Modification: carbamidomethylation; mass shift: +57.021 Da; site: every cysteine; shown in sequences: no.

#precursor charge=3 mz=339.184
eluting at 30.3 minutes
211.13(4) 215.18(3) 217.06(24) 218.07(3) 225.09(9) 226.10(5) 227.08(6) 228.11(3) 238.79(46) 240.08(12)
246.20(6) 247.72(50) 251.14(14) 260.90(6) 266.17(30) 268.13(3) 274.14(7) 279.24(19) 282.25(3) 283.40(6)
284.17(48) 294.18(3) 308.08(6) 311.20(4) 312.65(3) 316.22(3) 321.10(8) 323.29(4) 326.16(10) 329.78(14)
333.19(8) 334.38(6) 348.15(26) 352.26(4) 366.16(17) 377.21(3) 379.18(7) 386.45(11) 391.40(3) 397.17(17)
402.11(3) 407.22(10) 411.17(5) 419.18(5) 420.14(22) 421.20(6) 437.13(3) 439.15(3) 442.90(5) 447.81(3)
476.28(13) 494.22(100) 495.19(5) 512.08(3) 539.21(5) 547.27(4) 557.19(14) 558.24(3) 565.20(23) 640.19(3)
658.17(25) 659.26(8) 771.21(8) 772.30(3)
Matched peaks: a2 = 217.06 | y4++ = 279.24 | y5++ = 329.78 | y6++ = 386.45 | y3 = 420.14 | y3 13C = 421.20 | y4 = 557.19 | y4 13C = 558.24 | y5 = 658.17 | y5 13C = 659.26 | y6 = 771.21 | y6 13C = 772.30
Potential peptides: {"MLLTHSWK": 0.99}
Formula: C47H74N12O11S
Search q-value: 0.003
Protein match: Polyketide synthase PksJ (pksJ, P40806)
Species: Bacillus subtilis

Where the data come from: Material from Bacillus subtilis subsp. subtilis NCIB 3610 = ATCC 6051 = DSM 10 was analysed. Conditions of this sample: strain: NCIB 3610; material: pellicle biofilm cells; time: 28 h. The sample was digested using trypsin. The spectra were recorded with HCD fragmentation. Expect fragment mass errors of up to 0.5 m/z.